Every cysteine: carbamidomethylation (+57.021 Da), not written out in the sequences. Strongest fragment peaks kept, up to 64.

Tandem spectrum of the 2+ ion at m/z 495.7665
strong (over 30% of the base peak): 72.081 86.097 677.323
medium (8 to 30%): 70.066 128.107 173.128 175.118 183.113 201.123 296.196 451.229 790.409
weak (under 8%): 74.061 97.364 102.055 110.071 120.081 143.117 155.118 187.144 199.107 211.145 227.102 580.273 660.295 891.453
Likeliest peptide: VTLPEFER (prob. 0.99)
Modified residues: none; Calculated mass: 989.5182 Da; Bonds covered: 6 of 7; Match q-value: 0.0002; From protein: Bifunctional protein HldE (hldE, Q7AAQ7); Location: 3-10; Observed mass: 989.518 Da; Order not fixed by the main ion series: F6-E7
Ion assignments: imm. P (70.066) | imm. V (72.081) | imm. T (74.061) | imm. L/I (86.097) | imm. E (102.055) | imm. F (120.081) | a2 (173.128) | y1 (175.118) | b2-H2O (183.113) | internal-PE-CO (199.107) | b2 (201.123) | internal-LP (211.145) | internal-PE (227.102) | b3-H2O (296.196) | y3 (451.229) | y4 (580.273) | y5-NH3 (660.295) | y5 (677.323) | y6 (790.409) | y7 (891.453)

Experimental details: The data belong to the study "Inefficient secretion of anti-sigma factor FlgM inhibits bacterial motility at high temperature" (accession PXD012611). Species: Escherichia coli. Conditions of this sample: run type: fraction series; material: cells; pool: peptides of all growth temperatures (37°C and 42°C); extract: high pH reversed-phase peptide fraction. Protein cleavage by trypsin. Analysis was carried out on Q Exactive.